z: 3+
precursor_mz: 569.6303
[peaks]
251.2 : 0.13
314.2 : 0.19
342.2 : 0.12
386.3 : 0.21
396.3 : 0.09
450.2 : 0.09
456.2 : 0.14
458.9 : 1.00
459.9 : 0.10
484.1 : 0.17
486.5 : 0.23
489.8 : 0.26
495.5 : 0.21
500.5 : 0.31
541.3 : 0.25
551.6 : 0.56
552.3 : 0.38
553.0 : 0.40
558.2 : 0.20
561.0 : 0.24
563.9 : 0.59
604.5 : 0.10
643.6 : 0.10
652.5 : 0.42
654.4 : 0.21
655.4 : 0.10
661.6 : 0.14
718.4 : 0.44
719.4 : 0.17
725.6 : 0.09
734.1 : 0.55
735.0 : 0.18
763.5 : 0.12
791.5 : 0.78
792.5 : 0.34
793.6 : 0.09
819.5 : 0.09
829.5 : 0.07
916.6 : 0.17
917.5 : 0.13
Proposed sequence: (fo)-VIYHLHPTFANPNR
Match confidence: 85%
Lower-ranked matches: n/a
Modifications: formylation on the N-terminus; Precursor mass error: +0.1 ppm; Backbone bonds with an ion: 9 of 13; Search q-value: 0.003; Organism: Saccharomyces cerevisiae; Observed mass: 1705.869 Da; Order taken from the database: V1-I2, F9-A10, P12-R14
Annotation: 458.9 y8++, 791.5 b6, 563.9 precursor-H2O+++, 734.1 y12++, 718.4 y6, 652.5 y11++, 792.5 b6 13C, 500.5 y4, 489.8 y12+++, 541.3 b4, 486.5 b8-H2O++, 495.5 b8++, 654.4 b5, 386.3 y3, 916.6 y8, 719.4 y6 13C, 661.6 b11++, 917.5 y8 13C, 763.5 a6, 604.5 b10++, 655.4 b5 13C, 819.5 y7, 396.3 b6++

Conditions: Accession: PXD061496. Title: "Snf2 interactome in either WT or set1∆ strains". In terms of species, the sample is from Saccharomyces cerevisiae. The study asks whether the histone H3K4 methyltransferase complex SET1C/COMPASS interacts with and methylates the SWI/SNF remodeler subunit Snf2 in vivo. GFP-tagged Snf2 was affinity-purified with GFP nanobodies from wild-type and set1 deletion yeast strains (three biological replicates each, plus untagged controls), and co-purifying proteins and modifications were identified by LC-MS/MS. The proteins were cleaved with trypsin. Acquired on Orbitrap Fusion. Fragment m/z values are accurate only to about 0.5.